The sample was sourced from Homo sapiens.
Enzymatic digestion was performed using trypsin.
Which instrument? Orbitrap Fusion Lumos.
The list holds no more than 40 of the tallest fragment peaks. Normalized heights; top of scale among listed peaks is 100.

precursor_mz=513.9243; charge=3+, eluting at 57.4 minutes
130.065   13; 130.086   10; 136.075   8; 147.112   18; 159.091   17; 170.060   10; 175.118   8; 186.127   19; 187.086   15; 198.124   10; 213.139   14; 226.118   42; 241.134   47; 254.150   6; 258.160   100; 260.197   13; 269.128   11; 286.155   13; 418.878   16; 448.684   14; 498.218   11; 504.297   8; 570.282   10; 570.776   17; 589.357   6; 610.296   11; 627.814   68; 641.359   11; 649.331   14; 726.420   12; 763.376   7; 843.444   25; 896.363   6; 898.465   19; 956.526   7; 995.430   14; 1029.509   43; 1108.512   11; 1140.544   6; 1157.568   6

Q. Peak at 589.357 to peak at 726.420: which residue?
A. Subtraction gives 137.063, which matches the residue mass of histidine (H) (137.059).

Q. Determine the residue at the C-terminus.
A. Lysine, symbol K.

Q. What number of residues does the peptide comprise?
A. 13 residues long.

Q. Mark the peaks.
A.
258.16 → a2
627.81 → y11++
1029.51 → y9
226.12 → internal-PQ
898.47 → y8
147.11 → y1
159.09 → imm W
570.78 → y10-NH3++
418.88 → y11+++
286.16 → b2
260.20 → y2
726.42 → y6
130.09 → y1-NH3
198.12 → internal-PQ-CO
570.28 → y10-H2O++
1157.57 → y10
1140.54 → y10-NH3
589.36 → y5

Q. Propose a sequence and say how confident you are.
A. WVPQMGDHTEVLK - high, 99%